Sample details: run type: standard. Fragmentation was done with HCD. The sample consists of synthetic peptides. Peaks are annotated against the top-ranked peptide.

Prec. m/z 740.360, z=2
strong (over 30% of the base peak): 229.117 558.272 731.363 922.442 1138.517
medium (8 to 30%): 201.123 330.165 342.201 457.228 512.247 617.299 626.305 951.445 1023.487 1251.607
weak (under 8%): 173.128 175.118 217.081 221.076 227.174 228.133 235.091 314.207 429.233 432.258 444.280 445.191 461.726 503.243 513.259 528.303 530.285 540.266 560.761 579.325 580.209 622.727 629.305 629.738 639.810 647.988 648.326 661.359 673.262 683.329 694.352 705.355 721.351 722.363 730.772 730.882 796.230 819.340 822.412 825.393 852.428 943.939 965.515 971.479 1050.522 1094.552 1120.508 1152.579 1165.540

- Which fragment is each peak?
  y1 175.118, a2 201.123, int DT 217.081, int II 227.174, b2 229.117, a3 314.207, int IDT 330.165, b3 342.201, a4 429.233, y4 432.258, b4 457.228, y8++ 461.726, y9-H2O++ 503.243, y9++ 512.247, b5-H2O 540.266, b5 558.272, y10-H2O++ 560.761, y5 579.325, y11-H2O++ 617.299, y11++ 626.305, y6 694.352, precursor-H2O++ 731.363, y7 825.393, y8 922.442, y9 1023.487, y10-H2O 1120.508, y10 1138.517, y11 1251.607

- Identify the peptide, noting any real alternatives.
  * DIIDTPMDFGTVR 99%

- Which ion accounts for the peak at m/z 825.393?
  The ion observed at m/z 825.393 is y7. It represents the last 7 residues (MDFGTVR), charge 1+.

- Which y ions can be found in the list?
  y1, y4, y5, y6, y7, y8, y9, y10 and y11.

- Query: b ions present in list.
  b2, b3, b4 and b5.